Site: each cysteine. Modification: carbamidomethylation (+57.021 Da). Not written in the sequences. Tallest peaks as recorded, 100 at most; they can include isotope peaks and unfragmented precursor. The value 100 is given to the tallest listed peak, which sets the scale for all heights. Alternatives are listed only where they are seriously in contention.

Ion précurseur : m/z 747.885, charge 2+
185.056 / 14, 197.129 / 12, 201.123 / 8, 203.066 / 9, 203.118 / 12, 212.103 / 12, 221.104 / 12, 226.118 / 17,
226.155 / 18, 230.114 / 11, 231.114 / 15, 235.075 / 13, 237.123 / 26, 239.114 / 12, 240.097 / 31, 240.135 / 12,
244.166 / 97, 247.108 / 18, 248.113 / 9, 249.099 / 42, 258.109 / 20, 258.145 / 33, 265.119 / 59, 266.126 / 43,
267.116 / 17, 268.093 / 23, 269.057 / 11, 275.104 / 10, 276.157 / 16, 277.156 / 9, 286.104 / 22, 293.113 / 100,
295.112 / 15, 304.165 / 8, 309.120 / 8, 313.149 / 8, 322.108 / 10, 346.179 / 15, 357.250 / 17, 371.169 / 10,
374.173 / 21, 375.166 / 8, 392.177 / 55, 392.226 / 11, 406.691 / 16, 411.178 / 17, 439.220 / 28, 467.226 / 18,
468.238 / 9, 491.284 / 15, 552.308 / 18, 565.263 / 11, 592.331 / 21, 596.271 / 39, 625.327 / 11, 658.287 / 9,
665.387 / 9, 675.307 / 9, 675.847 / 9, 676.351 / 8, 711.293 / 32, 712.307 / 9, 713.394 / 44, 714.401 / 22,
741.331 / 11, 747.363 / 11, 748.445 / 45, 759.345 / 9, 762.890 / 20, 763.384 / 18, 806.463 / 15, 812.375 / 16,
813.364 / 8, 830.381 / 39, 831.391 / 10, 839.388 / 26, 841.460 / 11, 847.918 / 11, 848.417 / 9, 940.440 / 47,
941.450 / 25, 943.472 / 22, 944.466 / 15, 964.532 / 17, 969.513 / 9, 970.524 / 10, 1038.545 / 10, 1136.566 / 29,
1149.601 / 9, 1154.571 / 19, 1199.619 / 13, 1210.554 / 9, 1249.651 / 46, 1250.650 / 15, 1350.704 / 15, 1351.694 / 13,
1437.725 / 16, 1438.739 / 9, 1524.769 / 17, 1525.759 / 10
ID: HQYTQTAILYEK [99%]
Chemical formula: C68H103N17O21 | Calculated mass: 1493.7514 Da | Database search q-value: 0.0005 | From protein: Breast cancer anti-estrogen resistance protein 3 (BCAR3, O75815) | Protein's organism: Homo sapiens | Residues the ladder does not order: H1-Q2, Y3-T6, E11-K12
Fragment assignments:
276.157	y2
439.220	y3
552.308	y4
665.387	y5
266.126	b2
759.345	b6
830.381	b7
943.472	b8
258.145	y2-H2O
249.099	b2-NH3
411.178	b3-H2O
741.331	b6-H2O
371.169	b6-H2O^2
812.375	b7-H2O
813.364	b7-NH3
406.691	b7-H2O^2
1038.545	b9-H2O
831.391	b7 isotope
944.466	b8 isotope

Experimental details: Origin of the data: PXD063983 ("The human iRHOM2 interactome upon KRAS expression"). The biological material was derived from Homo sapiens. Experimental condition: material: cells (anti-HA immunoprecipitate); genotype: empty vector; treatment: KRAS G12V expression; medium: DMEM high glucose with 10% FBS; extract: anti-HA pull-down, on-bead tryptic digest. Proteins were cut into peptides with trypsin. Instrument and fragmentation method: Q Exactive, HCD.